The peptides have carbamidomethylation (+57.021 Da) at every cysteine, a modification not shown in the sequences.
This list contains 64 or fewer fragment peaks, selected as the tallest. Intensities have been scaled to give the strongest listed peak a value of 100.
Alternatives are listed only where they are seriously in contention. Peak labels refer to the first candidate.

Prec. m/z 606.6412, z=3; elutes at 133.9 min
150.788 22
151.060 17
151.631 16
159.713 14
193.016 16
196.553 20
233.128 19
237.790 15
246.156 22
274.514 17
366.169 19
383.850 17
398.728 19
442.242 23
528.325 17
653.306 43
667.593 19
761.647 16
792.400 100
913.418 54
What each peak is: 246.156 y2; 653.306 y5; 913.418 y7; 792.400 b6
Proposed peptide: FRPLYDIPYMFEAR
Estimated confidence: 90%
Mods: none
Molecular formula: C87H124N20O21S
Calculated monoisotopic mass: 1816.8971 Da
Error: +2.6 ppm
Intensity explained: 43%
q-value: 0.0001
Taxon: Sparus aurata
Precursor neutral mass: 1816.902 Da
Residues the ladder does not order: F1-D6, P8-Y9, M10-E12, A13-R14

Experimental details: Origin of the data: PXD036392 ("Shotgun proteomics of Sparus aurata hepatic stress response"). Species sampled: Sparus aurata. Experimental condition: material: liver; trial: overcrowding; time: 54 days. The protein sample was treated with trypsin for digestion. Instrument | Q Exactive.